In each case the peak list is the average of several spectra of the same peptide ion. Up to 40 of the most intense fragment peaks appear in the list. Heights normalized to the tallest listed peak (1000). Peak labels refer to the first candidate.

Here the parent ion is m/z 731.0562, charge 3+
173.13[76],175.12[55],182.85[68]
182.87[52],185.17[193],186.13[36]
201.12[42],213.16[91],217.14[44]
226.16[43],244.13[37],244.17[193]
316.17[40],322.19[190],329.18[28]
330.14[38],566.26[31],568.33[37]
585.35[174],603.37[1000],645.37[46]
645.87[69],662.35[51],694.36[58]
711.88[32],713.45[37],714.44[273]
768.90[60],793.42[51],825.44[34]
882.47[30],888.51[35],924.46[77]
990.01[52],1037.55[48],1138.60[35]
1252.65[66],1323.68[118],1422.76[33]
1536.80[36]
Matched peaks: y1 +R = 175.12; y2 +F = 322.19; y4 +ED = 566.26; y5 +K = 694.36; y6 +V = 793.42; y7 +M = 924.46; y8 +L = 1037.55; y9 +T = 1138.60; y10 +N = 1252.65; y11 +A = 1323.68; y11²⁺ = 662.35; y12 +V = 1422.76; y12²⁺ = 711.88; y13 +N = 1536.80; y13²⁺ = 768.90; y14²⁺ +L = 825.44; y15²⁺ +N = 882.47; y17²⁺ +TN = 990.01; b2 +IV = 213.16; a2 = 185.17; int. NTL = 329.18; int. TNN = 330.14
Candidate: IVTNNLNVANTLMVKEDFR
P(correct): 0.99
Next best: none
Monoisotopic mass: 2190.1467 Da; Bond coverage: 15 of 18; Protein match: Glycerol-3-phosphate regulon repressor (glpR, P0ACL0); Protein's organism: Escherichia coli

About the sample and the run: The biological material was derived from Escherichia coli. Fragmentation used: HCD.